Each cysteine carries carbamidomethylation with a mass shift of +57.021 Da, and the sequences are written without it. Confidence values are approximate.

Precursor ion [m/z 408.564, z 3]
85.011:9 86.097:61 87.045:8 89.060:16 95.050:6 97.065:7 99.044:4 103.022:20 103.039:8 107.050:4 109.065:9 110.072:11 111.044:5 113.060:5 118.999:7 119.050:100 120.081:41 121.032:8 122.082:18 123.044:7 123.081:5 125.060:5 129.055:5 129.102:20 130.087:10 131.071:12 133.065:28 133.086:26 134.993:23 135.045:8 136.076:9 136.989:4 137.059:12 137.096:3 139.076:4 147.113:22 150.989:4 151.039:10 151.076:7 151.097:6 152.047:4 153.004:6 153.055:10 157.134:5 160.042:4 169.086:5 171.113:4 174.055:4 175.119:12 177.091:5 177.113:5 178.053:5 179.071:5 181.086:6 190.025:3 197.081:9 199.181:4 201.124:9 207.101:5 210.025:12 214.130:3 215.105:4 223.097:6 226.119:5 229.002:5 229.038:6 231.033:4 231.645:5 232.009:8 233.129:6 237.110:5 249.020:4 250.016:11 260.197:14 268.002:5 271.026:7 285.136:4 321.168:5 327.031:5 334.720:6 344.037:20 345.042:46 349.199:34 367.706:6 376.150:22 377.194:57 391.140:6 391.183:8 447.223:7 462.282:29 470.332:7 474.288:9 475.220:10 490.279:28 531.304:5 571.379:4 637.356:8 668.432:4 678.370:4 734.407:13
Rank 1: RGYIPYDVLK (secure)
Modifications: none; Molecular formula: C58H90N14O15; Monoisotopic mass: 1222.6710 Da; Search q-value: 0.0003; Protein: Efficient mitochondria targeting-associated protein 19 (EMA19, Q12155); Position in protein: 124-133; Protein's organism: Saccharomyces cerevisiae; Residues the ladder does not order: R1-G2, D7-V8
Peak identities: 86.097 -> imm. L/I, 129.102 -> y1-H2O+, 130.087 -> y1-NH3+, 136.076 -> imm. Y, 147.113 -> y1+, 214.130 -> b2+, 260.197 -> y2+, 349.199 -> a3+, 367.706 -> y6++, 376.150 -> int. PYD, 377.194 -> b3+, 462.282 -> a4+, 474.288 -> y4+, 475.220 -> int. PYDV, 490.279 -> b4+, 637.356 -> y5+, 734.407 -> y6+

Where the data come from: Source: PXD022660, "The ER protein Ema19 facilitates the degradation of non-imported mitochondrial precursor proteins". The study's record names Chlamydomonas reinhardtii and Saccharomyces cerevisiae. Proteins were subjected to digestion with trypsin. Acquired on Q Exactive HF. Fragments with a clear isotope pattern were recalculated as singly charged ions.